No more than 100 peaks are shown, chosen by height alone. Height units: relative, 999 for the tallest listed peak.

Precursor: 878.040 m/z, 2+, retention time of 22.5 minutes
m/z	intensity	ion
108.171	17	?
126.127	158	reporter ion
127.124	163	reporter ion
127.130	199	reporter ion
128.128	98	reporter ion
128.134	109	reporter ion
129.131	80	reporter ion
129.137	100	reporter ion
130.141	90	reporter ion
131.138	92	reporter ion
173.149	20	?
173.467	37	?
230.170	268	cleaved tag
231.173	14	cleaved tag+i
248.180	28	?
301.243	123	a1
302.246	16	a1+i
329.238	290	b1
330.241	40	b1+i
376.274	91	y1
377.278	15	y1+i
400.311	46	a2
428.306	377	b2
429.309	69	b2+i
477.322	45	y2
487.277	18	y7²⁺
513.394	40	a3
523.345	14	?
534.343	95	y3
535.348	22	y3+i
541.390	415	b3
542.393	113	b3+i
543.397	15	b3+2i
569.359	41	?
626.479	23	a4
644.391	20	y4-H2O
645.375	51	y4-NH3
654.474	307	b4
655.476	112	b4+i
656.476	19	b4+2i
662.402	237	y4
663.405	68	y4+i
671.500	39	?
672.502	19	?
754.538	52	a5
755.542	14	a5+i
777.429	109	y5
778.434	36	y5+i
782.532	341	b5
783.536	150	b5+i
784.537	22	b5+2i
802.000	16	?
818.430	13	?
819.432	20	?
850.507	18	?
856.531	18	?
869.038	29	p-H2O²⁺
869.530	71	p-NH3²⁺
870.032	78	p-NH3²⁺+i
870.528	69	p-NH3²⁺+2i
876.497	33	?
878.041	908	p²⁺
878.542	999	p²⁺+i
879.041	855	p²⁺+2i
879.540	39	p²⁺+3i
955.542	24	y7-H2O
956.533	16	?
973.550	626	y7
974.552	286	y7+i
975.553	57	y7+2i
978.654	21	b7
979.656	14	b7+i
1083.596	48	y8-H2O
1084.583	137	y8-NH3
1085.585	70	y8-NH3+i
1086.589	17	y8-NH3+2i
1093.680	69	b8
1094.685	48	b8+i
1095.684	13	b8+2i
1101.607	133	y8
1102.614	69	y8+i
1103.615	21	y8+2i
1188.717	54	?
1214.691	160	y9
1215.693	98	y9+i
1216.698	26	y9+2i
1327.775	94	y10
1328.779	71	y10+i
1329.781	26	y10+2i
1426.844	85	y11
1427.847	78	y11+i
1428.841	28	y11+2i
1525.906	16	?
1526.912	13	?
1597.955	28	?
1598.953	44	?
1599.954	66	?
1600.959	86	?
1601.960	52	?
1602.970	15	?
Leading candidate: (tmt)-VVIIQPVDQGTK(tmt), 99%
PTMs: a TMT 6/10/11-plex tag on the N-terminus and a TMT 6/10/11-plex tag on K12; Theoretical neutral mass: 1754.0708 Da; Intensity explained: 93%; Backbone bonds with an ion: 10 of 11; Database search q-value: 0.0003; Source protein: 60S ribosomal protein L27 (CTHT_0002720, G0RZE9); Position in protein: 22-33; Protein's organism: Chaetomium thermophilum; Neutral mass: 1754.065 Da; Residues the ladder does not order: P6-V7

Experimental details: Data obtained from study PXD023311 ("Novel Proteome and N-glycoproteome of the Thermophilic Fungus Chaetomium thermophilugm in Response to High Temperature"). Species: Thermochaetoides thermophila. Sample details: strain: CGMCC 3.17990; material: mycelium; medium: CCM medium; time: 3 days growth; temperature: 30, 50 and 55 °C mixed in one TMT set; fraction: 12. Protease: trypsin. Run on Q Exactive Plus, fragmented with HCD.